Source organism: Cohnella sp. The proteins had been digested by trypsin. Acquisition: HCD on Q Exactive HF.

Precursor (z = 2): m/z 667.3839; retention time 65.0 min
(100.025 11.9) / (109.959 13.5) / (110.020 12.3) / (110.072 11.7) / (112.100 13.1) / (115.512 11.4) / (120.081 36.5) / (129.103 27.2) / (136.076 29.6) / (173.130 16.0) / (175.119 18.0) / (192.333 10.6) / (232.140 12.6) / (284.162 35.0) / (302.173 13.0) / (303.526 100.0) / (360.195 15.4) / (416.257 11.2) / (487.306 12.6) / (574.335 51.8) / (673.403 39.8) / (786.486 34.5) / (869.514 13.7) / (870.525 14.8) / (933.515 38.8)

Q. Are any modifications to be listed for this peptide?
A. Yes, it is modified: oxidation on M5.

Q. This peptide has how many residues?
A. The peptide has 13 residues.

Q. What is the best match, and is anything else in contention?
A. STLVM[Oxidation]LVSALAGR [0.99]

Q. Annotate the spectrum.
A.
y1+ 175.119
y2+ 232.140
y4+ 416.257
y5+ 487.306
y6+ 574.335
y7+ 673.403
y8+ 786.486
y9+ 933.515
b3+ 302.173
b3-H2O+ 284.162
internal LVM[Oxidation] 360.195

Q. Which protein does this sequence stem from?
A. S-adenosylmethionine:tRNA ribosyltransferase-isomerase (queA, A0A3D9KNH3, Cohnella phaseoli), residues 308 to 320; it is shared, with other genes numbering 1.